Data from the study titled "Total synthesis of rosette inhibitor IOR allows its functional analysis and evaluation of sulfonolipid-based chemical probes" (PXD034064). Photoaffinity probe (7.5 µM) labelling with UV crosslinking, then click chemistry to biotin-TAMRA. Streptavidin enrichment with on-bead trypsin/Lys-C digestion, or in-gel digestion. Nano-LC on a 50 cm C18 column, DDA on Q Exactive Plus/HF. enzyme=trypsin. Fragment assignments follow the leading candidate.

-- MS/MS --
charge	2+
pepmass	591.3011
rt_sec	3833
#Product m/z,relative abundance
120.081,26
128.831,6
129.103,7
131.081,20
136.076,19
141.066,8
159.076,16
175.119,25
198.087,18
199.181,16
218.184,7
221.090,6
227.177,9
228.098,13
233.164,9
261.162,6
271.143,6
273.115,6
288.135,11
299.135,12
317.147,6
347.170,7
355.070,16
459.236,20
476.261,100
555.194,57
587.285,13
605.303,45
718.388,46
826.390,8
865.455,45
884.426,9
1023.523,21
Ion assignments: 175.12 (y1); 476.26 (y4); 605.30 (y5); 718.39 (y6); 865.46 (y7); 1023.52 (y9); 159.08 (b2); 317.15 (b4); 459.24 (y4-NH3); 141.07 (b2-H2O); 198.09 (b3-H2O); 299.14 (b4-H2O); 131.08 (a2); 233.16 (int(FL-CO)); 261.16 (int(FL)); 120.08 (immonium F)
Best match: ASGTFLEPFGR (prob. 99%)
Modifications: none
Molecular formula: C54H80N14O16
Error: -0.0 ppm
Bonds covered: 6 of 10
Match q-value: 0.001
Taxon: Salpingoeca rosetta
Neutral mass: 1180.588 Da